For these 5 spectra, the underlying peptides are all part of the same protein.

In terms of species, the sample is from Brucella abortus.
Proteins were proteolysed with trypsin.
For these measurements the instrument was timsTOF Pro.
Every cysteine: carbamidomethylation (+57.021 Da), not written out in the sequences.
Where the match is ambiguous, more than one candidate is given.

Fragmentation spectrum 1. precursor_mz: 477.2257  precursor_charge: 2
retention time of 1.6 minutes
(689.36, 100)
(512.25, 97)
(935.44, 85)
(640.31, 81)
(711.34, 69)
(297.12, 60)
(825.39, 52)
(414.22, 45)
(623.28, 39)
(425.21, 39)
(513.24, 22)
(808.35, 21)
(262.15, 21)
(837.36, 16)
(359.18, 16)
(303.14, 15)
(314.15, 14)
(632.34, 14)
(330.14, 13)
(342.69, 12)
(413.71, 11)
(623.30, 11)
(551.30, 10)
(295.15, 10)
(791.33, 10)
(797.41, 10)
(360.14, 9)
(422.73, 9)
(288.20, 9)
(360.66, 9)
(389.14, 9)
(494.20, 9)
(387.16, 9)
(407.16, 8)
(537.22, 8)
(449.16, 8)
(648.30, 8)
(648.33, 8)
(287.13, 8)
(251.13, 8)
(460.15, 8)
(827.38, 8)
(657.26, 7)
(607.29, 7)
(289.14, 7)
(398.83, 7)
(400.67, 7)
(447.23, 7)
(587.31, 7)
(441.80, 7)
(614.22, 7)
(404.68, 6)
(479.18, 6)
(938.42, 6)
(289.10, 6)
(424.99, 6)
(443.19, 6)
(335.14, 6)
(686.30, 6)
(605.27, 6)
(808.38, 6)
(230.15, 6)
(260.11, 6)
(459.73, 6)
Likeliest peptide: QNAQSYSR
Probability: 99%
Fragment annotation: [(512.25, "y4"), (640.31, "y5"), (711.34, "y6"), (297.12, "b3-NH3"), (825.39, "y7"), (623.28, "y5-NH3"), (425.21, "y3"), (808.35, "y7-NH3"), (262.15, "y2"), (314.15, "b3"), (287.13, "internal-AQS"), (404.68, "y7-NH3²⁺")]

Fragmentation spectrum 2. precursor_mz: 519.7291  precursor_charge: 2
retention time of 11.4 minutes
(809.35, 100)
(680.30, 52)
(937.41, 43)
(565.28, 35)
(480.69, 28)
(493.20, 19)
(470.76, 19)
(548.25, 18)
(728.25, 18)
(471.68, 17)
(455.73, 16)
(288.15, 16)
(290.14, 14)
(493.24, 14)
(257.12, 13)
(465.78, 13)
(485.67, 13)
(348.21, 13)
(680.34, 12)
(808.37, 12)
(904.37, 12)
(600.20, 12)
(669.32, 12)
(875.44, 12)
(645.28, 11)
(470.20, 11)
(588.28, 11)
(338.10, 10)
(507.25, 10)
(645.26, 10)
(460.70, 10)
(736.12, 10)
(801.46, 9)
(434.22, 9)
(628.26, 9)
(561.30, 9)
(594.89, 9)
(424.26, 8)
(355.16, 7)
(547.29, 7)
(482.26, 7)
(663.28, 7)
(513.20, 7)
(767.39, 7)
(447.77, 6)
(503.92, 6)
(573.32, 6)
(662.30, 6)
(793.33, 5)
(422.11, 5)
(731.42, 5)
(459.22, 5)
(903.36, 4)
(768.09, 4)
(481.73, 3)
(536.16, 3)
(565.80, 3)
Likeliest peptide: TQEDNEFR
Probability: 99%
Fragment annotation: [(809.35, "y6"), (680.30, "y5"), (937.41, "y7"), (565.28, "y4"), (548.25, "y4-NH3"), (460.70, "y7-NH3²⁺"), (663.28, "y5-NH3"), (662.30, "y5-H2O")]

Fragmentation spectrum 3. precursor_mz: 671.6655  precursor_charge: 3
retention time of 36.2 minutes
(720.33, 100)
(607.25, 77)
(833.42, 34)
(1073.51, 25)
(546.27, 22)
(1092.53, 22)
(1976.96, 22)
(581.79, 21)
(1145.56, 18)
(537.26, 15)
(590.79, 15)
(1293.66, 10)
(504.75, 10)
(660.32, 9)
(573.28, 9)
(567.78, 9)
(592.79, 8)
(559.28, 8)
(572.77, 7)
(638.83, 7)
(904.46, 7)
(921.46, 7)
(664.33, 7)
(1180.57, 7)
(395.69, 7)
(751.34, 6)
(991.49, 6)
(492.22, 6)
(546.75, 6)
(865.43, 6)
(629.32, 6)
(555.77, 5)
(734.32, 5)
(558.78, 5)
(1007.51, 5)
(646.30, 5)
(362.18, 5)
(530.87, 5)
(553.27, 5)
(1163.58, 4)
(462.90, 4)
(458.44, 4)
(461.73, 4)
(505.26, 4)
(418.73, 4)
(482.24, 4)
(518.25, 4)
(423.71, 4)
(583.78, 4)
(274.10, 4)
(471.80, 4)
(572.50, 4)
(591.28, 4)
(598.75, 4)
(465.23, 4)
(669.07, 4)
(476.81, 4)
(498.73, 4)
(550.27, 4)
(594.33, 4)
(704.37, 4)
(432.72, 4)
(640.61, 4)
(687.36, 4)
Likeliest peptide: GGAQNHVSIGSTAILDDAMR
Probability: 99%
Fragment annotation: [(720.33, "y6"), (607.25, "y5"), (833.42, "y7"), (546.27, "b12-H2O²⁺"), (1092.53, "y10"), (581.79, "b13-H2O²⁺"), (590.79, "b13²⁺"), (1293.66, "b14"), (504.75, "b11²⁺"), (904.46, "y8"), (921.46, "b10"), (664.33, "b7"), (1180.57, "b13"), (751.34, "b8"), (492.22, "y4"), (546.75, "b12-NH3²⁺"), (734.32, "b8-NH3"), (646.30, "b7-H2O"), (423.71, "b9-H2O²⁺"), (432.72, "b9²⁺")]

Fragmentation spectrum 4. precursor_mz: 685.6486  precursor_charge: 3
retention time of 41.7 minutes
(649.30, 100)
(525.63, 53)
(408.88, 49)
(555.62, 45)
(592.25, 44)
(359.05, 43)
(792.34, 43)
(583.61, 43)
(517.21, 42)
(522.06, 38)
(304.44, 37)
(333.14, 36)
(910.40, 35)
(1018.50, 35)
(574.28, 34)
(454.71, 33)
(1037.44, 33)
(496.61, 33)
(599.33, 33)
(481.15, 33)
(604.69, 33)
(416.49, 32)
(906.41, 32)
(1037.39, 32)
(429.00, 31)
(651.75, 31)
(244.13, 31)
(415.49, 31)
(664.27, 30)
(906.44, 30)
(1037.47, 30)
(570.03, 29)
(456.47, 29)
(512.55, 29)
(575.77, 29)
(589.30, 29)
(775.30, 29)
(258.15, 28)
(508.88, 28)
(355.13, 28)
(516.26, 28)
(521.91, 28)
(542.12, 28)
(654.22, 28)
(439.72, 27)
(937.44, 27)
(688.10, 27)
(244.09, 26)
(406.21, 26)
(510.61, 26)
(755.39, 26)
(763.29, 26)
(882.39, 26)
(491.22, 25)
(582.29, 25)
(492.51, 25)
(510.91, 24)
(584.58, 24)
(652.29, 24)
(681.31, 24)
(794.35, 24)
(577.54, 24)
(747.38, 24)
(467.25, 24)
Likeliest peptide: AEAMNFQILEMQDQMQK
Probability: 99%
Fragment annotation: [(649.30, "y5"), (792.34, "b7"), (517.21, "b5"), (1018.50, "b9"), (454.71, "y7²⁺"), (1037.44, "y8"), (664.27, "b6"), (575.77, "y9²⁺"), (775.30, "b7-NH3"), (258.15, "y2-NH3"), (516.26, "y4-H2O"), (406.21, "y3")]

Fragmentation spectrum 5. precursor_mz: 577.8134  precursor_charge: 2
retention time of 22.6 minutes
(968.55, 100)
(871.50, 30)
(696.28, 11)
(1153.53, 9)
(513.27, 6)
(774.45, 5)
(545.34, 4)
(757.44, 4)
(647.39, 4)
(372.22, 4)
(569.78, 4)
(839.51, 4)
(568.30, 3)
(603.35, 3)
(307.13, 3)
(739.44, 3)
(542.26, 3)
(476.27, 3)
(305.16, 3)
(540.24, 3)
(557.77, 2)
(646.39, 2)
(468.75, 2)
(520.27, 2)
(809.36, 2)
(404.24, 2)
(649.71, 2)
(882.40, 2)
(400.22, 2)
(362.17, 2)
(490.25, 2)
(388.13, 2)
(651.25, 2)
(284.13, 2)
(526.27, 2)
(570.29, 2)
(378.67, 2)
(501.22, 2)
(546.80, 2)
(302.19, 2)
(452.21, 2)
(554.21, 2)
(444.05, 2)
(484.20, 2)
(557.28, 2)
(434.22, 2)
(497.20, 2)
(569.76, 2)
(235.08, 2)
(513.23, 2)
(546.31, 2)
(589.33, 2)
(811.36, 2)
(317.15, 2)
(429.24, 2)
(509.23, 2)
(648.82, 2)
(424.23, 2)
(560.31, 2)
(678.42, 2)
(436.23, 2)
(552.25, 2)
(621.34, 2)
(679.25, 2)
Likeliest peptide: GEPPQTLGSIR
Probability: 99%
Fragment annotation: [(968.55, "y9"), (871.50, "y8"), (774.45, "y7"), (545.34, "y5"), (476.27, "y9-NH3²⁺"), (646.39, "y6"), (284.13, "b3"), (509.23, "b5")]

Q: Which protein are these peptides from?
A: Cell division coordinator CpoB (cpoB, Q57BI7).

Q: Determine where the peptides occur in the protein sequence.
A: QNAQSYSR (58-65), GGAQNHVSIGSTAILDDAMR (92-111), TQEDNEFR (157-164), AEAMNFQILEMQDQMQK (215-231), GEPPQTLGSIR (309-319).

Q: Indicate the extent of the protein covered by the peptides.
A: Of 488 residues, they cover 64 (13%).